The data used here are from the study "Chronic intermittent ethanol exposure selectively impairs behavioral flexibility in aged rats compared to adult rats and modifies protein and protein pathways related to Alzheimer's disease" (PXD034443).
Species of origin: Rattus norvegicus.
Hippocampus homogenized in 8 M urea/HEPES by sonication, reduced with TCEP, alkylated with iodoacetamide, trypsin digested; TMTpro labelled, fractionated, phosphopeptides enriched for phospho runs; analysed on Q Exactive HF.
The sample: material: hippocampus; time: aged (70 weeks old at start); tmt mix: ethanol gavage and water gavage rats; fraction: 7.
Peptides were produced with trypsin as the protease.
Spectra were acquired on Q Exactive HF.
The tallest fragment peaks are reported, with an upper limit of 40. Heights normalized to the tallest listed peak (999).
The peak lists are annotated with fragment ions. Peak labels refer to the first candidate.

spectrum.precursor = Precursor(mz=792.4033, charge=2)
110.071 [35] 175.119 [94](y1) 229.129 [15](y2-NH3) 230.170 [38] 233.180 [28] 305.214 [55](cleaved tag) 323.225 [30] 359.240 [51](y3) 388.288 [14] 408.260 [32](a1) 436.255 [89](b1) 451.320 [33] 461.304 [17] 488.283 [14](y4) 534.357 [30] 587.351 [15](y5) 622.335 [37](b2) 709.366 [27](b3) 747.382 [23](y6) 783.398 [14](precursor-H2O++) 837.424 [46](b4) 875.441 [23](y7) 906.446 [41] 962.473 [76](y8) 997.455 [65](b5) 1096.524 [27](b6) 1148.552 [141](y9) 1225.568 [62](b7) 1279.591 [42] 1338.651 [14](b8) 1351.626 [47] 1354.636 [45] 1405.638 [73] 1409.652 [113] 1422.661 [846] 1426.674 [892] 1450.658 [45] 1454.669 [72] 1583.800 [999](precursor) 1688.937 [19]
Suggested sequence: (tmtpro)-MWSQC(cam)VELAR - very high
Theoretical neutral mass: 1582.7921 Da | Matched intensity: 44% | Bonds covered: 9 of 9 | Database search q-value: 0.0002 | Protein's organism: Rattus norvegicus | Observed mass: 1582.792 Da